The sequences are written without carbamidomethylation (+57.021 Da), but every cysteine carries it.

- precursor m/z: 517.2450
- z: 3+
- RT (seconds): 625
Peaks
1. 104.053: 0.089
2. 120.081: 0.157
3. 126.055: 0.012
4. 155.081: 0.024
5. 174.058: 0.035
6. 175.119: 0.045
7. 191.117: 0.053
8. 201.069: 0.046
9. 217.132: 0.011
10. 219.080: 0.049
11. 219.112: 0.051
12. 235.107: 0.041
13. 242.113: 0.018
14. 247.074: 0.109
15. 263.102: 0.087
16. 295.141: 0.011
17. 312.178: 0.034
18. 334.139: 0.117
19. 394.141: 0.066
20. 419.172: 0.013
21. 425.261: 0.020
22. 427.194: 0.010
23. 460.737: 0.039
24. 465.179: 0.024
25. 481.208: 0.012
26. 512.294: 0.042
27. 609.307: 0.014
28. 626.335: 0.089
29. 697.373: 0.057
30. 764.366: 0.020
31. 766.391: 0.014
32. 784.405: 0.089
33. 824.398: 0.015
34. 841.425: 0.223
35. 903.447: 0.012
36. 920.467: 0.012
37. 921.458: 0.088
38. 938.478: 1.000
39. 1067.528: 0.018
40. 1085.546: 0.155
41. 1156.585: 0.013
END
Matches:
- MDFAFPGSANSLHR (prob. 0.99)
Formula: C68H100N20O20S | Precursor mass error: -0.8 ppm | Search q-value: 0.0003
Identified fragments: 104.053 [immonium M], 120.081 [immonium F], 155.081 [internal PG], 175.119 [y1], 191.117 [internal FA-CO], 219.080 [a2], 219.112 [internal FA], 235.107 [internal DF-CO], 242.113 [internal PGS], 247.074 [b2], 263.102 [internal DF], 312.178 [y2], 334.139 [internal DFA], 394.141 [b3], 425.261 [y3], 427.194 [internal PGSAN], 460.737 [y9-H2O++], 465.179 [b4], 481.208 [internal DFAF], 512.294 [y4], 609.307 [y5-NH3], 626.335 [y5], 697.373 [y6], 766.391 [y7-H2O], 784.405 [y7], 824.398 [y8-NH3], 841.425 [y8], 920.467 [y9-H2O], 921.458 [y9-NH3], 938.478 [y9], 1067.528 [y10-H2O], 1085.546 [y10], 1156.585 [y11]

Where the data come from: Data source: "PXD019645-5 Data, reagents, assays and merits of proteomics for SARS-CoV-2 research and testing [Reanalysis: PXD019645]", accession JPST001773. The protease here was trypsin. The instrument used was Orbitrap Fusion Lumos.